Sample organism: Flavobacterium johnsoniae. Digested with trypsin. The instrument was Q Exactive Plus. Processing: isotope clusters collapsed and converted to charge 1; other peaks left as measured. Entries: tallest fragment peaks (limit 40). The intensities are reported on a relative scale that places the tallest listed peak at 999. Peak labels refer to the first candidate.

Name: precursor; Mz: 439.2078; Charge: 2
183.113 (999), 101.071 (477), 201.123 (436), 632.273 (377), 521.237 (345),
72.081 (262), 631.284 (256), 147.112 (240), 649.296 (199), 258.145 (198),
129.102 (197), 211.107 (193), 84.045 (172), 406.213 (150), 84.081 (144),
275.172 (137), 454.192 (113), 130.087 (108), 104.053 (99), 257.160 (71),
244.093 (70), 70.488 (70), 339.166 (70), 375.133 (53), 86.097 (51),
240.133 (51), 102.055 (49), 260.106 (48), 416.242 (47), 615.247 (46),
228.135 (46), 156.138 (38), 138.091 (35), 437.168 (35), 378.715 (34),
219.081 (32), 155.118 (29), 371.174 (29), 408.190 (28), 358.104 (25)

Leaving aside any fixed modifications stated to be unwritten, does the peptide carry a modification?
No reportable modification.

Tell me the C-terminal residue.
Lysine [K].

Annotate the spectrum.
147.112 y1+, 275.172 y2+, 406.213 y3+, 521.237 y4+, 649.296 y5+, 129.102 y1-H2O+, 130.087 y1-NH3+, 257.160 y2-H2O+, 258.145 y2-NH3+, 631.284 y5-H2O+, 632.273 y5-NH3+, 211.107 b2-H2O+, 339.166 b3-H2O+, 454.192 b4-H2O+, 102.055 a1+, 201.123 a2+, 228.135 internal-VQ, 244.093 internal-QD, 260.106 internal-MQ, 375.133 internal-QDM, 72.081 imm V, 84.045 imm E-H2O, 84.081 imm K-NH3, 101.071 imm Q, 104.053 imm M

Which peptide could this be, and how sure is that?
EVQDMQK
Posterior probability: 99%

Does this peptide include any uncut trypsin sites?
No.

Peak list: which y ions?
y1, y2, y3, y4 and y5.

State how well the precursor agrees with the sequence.
The calculated value is m/z 439.2078, and the resulting error is -0.1 ppm.